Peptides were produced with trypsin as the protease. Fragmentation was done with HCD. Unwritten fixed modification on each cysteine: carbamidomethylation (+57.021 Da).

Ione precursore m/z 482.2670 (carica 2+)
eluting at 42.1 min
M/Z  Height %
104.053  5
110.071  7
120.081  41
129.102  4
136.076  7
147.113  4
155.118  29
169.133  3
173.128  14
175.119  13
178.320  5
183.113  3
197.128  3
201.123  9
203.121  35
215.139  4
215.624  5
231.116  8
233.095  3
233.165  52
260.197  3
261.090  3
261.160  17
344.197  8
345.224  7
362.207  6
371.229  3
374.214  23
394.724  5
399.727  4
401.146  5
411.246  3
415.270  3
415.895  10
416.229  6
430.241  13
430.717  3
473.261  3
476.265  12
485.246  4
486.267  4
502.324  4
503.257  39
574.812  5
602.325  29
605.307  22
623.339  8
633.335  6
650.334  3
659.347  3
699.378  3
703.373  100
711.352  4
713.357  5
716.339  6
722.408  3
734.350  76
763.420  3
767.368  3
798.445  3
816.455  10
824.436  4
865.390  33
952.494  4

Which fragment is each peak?
175.119 is y1 | 374.214 is y4 | 503.257 is y5 | 602.325 is y6 | 703.373 is y7 | 816.455 is y8 | 261.160 is b2 | 362.207 is b3 | 485.246 is y5-18 | 798.445 is y8-18 | 399.727 is y8-18^2 | 344.197 is b3-18 | 233.165 is a2 | 473.261 is precursor-18^2 | 173.128 is int. TV-28 | 183.113 is int. TV-18 | 197.128 is int. LT-18 | 201.123 is int. TV | 215.139 is int. LT | 120.081 is imm. F

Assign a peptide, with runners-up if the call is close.
FLTVEGAAR, probability 99%

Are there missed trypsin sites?
Zero.

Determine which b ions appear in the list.
b2 and b3.

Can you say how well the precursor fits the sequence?
That is an error of +1.0 ppm, since the calculated m/z is 482.2665.

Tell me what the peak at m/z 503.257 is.
The peak at m/z 503.257 is the ion y5, which here means the last 5 residues (EGAAR), charge 1+.